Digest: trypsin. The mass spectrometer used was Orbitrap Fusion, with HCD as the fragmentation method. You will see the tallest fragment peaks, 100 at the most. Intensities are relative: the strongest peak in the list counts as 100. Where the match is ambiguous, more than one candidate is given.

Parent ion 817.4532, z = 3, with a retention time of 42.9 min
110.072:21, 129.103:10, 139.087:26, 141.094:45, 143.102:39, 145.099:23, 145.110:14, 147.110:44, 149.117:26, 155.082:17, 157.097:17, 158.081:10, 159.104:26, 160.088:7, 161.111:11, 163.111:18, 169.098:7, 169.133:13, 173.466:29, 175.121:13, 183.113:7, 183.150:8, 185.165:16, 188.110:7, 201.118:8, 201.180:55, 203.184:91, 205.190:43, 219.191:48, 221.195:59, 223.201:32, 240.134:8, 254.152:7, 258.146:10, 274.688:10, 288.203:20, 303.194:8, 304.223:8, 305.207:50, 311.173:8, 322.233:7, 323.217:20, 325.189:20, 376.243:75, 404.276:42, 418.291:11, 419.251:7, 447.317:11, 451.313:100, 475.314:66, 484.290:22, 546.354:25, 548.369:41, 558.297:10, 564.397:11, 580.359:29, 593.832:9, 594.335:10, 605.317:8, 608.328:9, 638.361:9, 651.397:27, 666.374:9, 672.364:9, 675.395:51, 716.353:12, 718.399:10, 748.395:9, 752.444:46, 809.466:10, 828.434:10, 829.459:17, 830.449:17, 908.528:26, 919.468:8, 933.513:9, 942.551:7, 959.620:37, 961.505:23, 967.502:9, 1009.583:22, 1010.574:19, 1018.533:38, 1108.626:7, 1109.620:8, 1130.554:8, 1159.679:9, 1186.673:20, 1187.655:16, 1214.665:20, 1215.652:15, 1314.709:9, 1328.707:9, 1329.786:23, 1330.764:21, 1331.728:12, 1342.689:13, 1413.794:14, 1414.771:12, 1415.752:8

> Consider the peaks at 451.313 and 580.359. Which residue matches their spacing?
Observed 129.046, residue mass 129.043, matched to glutamate (E).

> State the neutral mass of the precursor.
In daltons, 2449.338, from (m/z − 1.00728) × 3.

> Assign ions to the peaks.
451.313: y1 +K(+304.21) | 580.359: y2 +E | 651.397: y3 +A | 752.444: y4 +T | 908.528: y6 +GV | 1009.583: y7 +T | 484.290: b4 | 638.361: b6 +PG | 961.505: b9 +PPE | 1018.533: b10 +G | 558.297: b11^2+ +P | 1214.665: b12 +V | 1342.689: b13 +Q | 311.173: b6-17^2+ | 718.399: b7-17 | 185.165: a2 | 933.513: a9 | 1314.709: a13

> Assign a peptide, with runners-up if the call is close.
1) VLDRPGPPEGPVQVTGVTAEK(+304.21) - 99%

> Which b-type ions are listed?
b4, b6, b9, b10, b11, b12 and b13.

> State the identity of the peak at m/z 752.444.
Peak at m/z 752.444, assigned y4: the last 4 residues (TAEK), charge 1+.

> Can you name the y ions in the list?
y1, y2, y3, y4, y6 and y7.